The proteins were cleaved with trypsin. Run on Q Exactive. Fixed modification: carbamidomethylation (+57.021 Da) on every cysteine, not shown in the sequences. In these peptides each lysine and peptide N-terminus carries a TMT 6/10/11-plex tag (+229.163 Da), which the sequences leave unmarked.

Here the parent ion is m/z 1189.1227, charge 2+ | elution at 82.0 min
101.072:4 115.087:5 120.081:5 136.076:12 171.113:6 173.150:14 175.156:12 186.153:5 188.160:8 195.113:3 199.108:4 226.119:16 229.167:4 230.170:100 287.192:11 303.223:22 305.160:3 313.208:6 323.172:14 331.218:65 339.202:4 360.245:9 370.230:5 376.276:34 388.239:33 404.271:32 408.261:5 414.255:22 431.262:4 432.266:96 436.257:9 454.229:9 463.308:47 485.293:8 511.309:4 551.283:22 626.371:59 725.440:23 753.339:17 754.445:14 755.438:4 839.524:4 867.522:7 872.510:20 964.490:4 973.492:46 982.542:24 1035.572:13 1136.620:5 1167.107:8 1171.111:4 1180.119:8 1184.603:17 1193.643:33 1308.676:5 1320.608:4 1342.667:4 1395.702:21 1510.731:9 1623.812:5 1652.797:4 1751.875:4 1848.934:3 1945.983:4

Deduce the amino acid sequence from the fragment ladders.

For precursor m/z 1189.1227 and charge 2+: neutral mass 2376.231 Da.

For the y series, read from the C-terminus and start from water plus a proton (19.018):
y1 376.276: +357.258 = K(+229.16)
y2 463.308: +87.032 = S
y4 725.440: +262.132 = a gap that may be V + Y (this step gives no order)
y5 872.510: +147.070 = F
y6 1035.572: +163.062 = Y
y7 1136.620: +101.048 = T
y8 1193.643: +57.023 = G
y9 1308.676: +115.033 = D
y10 1395.702: +87.026 = S
y11 1510.731: +115.029 = D
y12 1623.812: +113.081 = L/I
y14 1848.934: +225.122 = a gap that may be P + Q (this step gives no order)
y15 1945.983: +97.049 = P
Last y -> MH+ (whole peptide): 431.26 = a gap that may be A + M, or T + T, after taking off the terminal +229.16 (this step gives no order)

Beginning at a proton (1.007), read the b ions from the N-terminus:
b1 331.218: +330.211 = T with the terminal +229.16
b2 432.266: +101.048 = T
b4 626.371: +194.105 = maybe P + P
b6 867.522: +241.151 = a gap that may be L/I + Q (this step gives no order)
b7 982.542: +115.020 = D
b9 1184.603: +202.061 = a gap that may be A + M, or D + S (this step gives no order)
b11 1342.667: +158.064 = a gap that may be A + S, or G + T (this step gives no order)
b13 1652.797: +310.130 = a gap that may be F + Y (this step gives no order)
b14 1751.875: +99.078 = V
Final b -> MH+ less water: 607.35 = a stretch that the mass alone does not identify

b 626.371 plus y 1848.934 differs from the neutral mass plus two protons by 97.06 = P
b 626.371 plus y 1623.812 differs from the neutral mass plus two protons by 128.06 = Q
b 1751.875 plus y 463.308 differs from the neutral mass plus two protons by 163.06 = Y

This spectrum was matched to TTPPQLDSDGTYFVYSK, which has a computed mass of 2376.225 Da. These steps cannot tell L from I.

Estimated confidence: high
Identified fragments: imm. Q = 101.072, imm. F = 120.081, imm. Y = 136.076, internal TP-CO = 171.113, internal PP = 195.113, internal TP = 199.108, internal PQ = 226.119, intact tag = 230.170, a1 = 303.223, internal PPQ = 323.172, b1 = 331.218, internal PQL = 339.202, y1 = 376.276, a2 = 404.271, b2-H2O = 414.255, b2 = 432.266, internal PPQL = 436.257, internal PQLD = 454.229, y2 = 463.308, b3-H2O = 511.309, internal PPQLD = 551.283, b4 = 626.371, y4 = 725.440, a6 = 839.524, b6 = 867.522, y5 = 872.510, y15-H2O^2 = 964.490, y15^2 = 973.492, b7 = 982.542, y6 = 1035.572, y7 = 1136.620, p-H2O^2 = 1180.119, b9 = 1184.603, y8 = 1193.643, y9 = 1308.676, b11 = 1342.667, y10 = 1395.702, y11 = 1510.731, y12 = 1623.812, b13 = 1652.797, b14 = 1751.875, y14 = 1848.934, y15 = 1945.983